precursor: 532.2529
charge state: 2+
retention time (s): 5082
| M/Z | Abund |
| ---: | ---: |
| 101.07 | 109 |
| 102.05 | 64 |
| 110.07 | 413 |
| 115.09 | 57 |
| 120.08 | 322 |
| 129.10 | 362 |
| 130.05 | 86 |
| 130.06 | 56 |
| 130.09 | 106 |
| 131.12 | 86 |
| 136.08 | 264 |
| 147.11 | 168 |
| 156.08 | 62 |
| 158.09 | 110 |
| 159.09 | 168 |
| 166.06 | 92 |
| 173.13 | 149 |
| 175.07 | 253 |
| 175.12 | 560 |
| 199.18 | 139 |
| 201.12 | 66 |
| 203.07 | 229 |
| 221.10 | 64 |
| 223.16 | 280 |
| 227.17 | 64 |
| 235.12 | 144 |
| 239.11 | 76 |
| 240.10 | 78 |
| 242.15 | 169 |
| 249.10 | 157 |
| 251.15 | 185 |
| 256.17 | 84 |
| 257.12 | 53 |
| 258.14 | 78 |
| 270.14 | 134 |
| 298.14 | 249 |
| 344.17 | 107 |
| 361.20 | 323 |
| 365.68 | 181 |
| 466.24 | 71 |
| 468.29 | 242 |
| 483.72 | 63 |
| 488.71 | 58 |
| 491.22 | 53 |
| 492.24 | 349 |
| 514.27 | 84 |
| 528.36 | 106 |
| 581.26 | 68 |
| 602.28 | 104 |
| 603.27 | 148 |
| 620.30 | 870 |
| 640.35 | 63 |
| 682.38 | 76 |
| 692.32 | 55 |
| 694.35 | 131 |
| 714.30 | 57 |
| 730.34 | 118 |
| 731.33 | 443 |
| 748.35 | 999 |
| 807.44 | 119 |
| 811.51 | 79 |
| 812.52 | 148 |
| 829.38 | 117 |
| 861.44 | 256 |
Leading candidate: DSLQQMWR
Estimated probability: 0.99
Intensity explained: 50%
Protein match: Transmembrane protein 177 (Tmem177, Q8BPE4)
Residues: 296-303
Measured neutral mass: 1062.491 Da
Assigned peaks: {"y5": 748.35, "y4": 620.30, "y1": 175.12, "y5-NH3": 731.33, "y3": 492.24, "y2": 361.20, "y6": 861.44, "a2": 175.07, "b3-H2O": 298.14, "b2": 203.07, "internal LQ": 242.15, "imm. W": 159.09, "internal SL-CO": 173.13, "y4-NH3": 603.27, "y1-NH3": 158.09, "imm. Q": 101.07, "y2-NH3": 344.17, "y4-H2O": 602.28, "internal SL": 201.12}

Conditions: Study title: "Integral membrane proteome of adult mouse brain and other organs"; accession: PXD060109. Source organism: Mus musculus. Protease used: trypsin.